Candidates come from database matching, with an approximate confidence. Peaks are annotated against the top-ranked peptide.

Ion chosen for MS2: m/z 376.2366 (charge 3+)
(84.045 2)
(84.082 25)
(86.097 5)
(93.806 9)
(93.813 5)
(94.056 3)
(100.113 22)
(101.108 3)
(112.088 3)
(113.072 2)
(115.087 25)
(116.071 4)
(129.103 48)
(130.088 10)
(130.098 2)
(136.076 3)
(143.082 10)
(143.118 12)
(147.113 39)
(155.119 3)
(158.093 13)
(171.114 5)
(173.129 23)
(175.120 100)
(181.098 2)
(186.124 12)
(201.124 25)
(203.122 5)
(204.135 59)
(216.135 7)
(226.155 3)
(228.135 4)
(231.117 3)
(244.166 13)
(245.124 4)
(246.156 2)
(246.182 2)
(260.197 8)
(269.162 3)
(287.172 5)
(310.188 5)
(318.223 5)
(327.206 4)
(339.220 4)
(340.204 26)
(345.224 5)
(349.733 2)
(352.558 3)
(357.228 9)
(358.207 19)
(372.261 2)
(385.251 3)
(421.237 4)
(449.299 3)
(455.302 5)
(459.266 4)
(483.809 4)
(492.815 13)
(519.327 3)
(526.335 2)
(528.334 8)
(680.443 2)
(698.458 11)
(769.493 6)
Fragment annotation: y1-H2O at 129.103; y1 at 147.113; immonium K-NH3 at 84.082; a2 at 115.087; b4 at 358.207; y9++ at 492.815; y2 at 244.166; y6 at 698.458; y1-NH3 at 130.088; b2 at 143.082; y10++ at 528.334; y7 at 769.493; internal-ASK at 287.172; internal-PTKK at 455.302; y9-H2O++ at 483.809; internal-PTK at 327.206; y2-H2O at 226.155; internal-ASK-H2O at 269.162; y8++ at 449.299; y10-H2O++ at 519.327; y7++ at 385.251; immonium K at 101.108; y10+++ at 352.558; y6-H2O at 680.443; y3 at 372.261; y6++ at 349.733
Sequence: AASKAPTKKPK
Posterior probability: 99%
Chemical formula: C50H91N15O14; Theoretical neutral mass: 1125.6870 Da; Mass error: +0.9 ppm; Share of listed intensity explained: 40%; Residues the ladder does not order: P6-K8

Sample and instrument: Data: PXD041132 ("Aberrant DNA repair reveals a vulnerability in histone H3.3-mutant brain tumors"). Sample: Homo sapiens. Digestion of the proteins employed trypsin. Tandem mass spectra were obtained on Q Exactive HF by means of HCD fragmentation.